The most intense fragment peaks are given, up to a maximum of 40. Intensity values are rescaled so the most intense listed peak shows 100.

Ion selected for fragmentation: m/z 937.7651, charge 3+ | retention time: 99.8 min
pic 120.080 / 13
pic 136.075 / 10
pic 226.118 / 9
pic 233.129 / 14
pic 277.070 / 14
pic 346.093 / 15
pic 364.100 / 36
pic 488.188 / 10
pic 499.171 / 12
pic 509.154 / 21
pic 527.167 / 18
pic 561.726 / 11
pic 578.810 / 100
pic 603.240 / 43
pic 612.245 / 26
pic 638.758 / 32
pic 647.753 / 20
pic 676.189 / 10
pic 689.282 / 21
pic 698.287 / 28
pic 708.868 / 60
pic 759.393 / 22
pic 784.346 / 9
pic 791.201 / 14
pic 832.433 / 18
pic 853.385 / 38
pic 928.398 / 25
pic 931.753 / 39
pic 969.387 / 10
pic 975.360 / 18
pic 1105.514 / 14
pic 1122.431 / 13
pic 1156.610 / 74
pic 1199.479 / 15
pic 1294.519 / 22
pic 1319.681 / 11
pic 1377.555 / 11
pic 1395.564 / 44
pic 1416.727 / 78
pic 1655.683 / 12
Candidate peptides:
* ERPAGC[Methylthio]GEEFTATPYPQVFHASVGSK (90%)
Modified residues: methylthio (MMTS) blocking on C6; Calculated monoisotopic mass: 2810.2792 Da; Backbone bonds with an ion: 8 of 25; Measured neutral mass: 2810.273 Da; Residues the ladder does not order: E1-E9, P16-V18, F19-K26
Fragment matches: y(11)++ at 578.81; y(13)+ at 1416.73; y(11)+ at 1156.61; y(13)++ at 708.87; b(13)+ at 1395.56; b(11)-H2O++ at 603.24; b(12)-H2O++ at 638.76; b(13)++ at 698.29; b(11)++ at 612.25; y(14)++ at 759.39; b(12)+ at 1294.52; b(13)-H2O++ at 689.28; b(9)+ at 975.36; y(8)+ at 832.43; b(10)+ at 1122.43; immonium F at 120.08; b(15)+ at 1655.68; b(10)++ at 561.73; y(12)+ at 1319.68; b(13)-H2O+ at 1377.56; immonium Y at 136.08; b(9)++ at 488.19; internal-PQ at 226.12

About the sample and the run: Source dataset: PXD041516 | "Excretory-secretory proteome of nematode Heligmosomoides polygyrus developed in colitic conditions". Sampled organism(s): Heligmosomoides polygyrus bakeri. Conditions of this sample: material: excretory-secretory products; time: L4 stage (6 days post infection). The digesting enzyme was trypsin. Data were collected on LTQ Orbitrap Elite.